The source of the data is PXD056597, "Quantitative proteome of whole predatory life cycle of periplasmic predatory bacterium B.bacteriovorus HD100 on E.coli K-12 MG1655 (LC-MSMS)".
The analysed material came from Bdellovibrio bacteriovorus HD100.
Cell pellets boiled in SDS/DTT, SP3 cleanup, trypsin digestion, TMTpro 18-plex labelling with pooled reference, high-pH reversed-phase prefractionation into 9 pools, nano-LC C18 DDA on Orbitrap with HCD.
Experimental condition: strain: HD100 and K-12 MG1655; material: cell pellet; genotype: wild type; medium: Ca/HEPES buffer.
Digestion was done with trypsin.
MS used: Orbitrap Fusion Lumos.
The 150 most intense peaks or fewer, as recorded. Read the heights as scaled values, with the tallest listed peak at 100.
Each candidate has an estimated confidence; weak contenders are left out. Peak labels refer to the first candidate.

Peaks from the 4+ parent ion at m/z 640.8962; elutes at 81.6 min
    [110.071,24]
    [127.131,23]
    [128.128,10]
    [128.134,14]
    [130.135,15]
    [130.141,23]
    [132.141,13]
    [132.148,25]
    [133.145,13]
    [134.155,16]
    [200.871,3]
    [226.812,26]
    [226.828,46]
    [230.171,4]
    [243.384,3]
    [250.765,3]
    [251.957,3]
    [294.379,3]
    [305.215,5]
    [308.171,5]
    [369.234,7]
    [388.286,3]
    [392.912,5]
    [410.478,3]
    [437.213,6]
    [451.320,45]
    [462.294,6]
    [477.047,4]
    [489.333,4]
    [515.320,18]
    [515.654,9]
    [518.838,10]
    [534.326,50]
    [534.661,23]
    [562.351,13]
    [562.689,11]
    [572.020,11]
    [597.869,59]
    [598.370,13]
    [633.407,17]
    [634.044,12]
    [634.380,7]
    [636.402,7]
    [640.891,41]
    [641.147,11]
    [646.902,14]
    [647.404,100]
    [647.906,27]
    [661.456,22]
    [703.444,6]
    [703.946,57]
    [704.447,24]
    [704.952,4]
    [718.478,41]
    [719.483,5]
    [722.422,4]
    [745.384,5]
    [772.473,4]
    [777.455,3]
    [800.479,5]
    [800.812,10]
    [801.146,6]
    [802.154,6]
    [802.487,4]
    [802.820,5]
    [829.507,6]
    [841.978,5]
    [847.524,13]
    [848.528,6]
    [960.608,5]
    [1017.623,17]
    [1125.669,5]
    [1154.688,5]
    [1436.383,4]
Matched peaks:
imm. H: 110.071
reporter ion: 127.131
reporter ion: 128.128
reporter ion: 128.134
reporter ion: 130.135
reporter ion: 130.141
reporter ion: 132.141
reporter ion: 132.148
reporter ion: 133.145
reporter ion: 134.155
cleaved tag: 305.215
int IHG: 308.171
int HGLE: 437.213
y1+: 451.320
b3++: 462.294
b9+++: 515.320
b9+++ isotope: 515.654
b4++: 518.838
b10+++: 534.326
b10+++ isotope: 534.661
b5++: 562.351
b11+++: 572.020
b6++: 597.869
b6++ isotope: 598.370
b13+++: 634.044
b13+++ isotope: 634.380
precursor++++: 640.891
precursor++++ isotope: 641.147
b7++: 647.404
b7++ isotope: 647.906
y3+: 661.456
b8++: 703.946
b8++ isotope: 704.447
b8++ 2nd isotope: 704.952
y4+: 718.478
y4+ isotope: 719.483
b9++: 772.473
y5-H2O+: 829.507
y5+: 847.524
y5+ isotope: 848.528
y6+: 960.608
y7+: 1017.623
y8+: 1154.688
Top hit: [+304.2071]-DK[+304.2071]AISAVIHGLEGPIK[+304.2071]
Est. probability: 99%
Theoretical neutral mass: 2559.5570 Da
Error: -0.5 ppm
Organism: Bdellovibrio bacteriovorus
Neutral mass: 2559.556 Da